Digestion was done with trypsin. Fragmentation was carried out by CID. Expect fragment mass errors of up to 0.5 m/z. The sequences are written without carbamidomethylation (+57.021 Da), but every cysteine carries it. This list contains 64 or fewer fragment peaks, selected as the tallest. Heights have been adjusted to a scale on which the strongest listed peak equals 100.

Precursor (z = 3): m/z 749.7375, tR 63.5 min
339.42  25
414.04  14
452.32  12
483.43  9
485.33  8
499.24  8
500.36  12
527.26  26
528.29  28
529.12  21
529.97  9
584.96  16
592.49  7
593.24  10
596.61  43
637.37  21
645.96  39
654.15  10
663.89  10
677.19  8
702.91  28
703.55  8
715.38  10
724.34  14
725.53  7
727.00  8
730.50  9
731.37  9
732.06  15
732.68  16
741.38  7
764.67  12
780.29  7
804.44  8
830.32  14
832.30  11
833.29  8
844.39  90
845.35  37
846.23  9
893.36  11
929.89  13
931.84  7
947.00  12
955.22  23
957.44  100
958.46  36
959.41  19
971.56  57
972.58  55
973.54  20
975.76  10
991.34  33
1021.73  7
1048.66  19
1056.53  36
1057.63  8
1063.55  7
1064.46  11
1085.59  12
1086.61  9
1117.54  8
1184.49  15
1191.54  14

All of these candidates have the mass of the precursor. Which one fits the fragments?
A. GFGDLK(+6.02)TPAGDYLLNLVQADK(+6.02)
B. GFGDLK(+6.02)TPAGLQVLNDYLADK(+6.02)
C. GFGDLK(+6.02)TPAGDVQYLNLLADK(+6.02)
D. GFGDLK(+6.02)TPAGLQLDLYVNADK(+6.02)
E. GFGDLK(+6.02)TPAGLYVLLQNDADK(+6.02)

GFGDLK(+6.02)TPAGLQVLNDYLADK(+6.02), labeled B. For the b and y ions, the match counts are 5 for A, 17 for B, 6 for C, 13 for D and 8 for E.

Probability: 99%
Annotated peaks: y4 = 452.32, y7 = 844.39, y8 = 957.44, y9 = 1056.53, y10 = 1184.49, y10++ = 593.24, b9 = 893.36, b11 = 1063.55, b12 = 1191.54, b12++ = 596.61, b13++ = 645.96, b18++ = 955.22, b8-H2O = 804.44, y7 isotope = 845.35, y8 isotope = 958.46, y9 isotope = 1057.63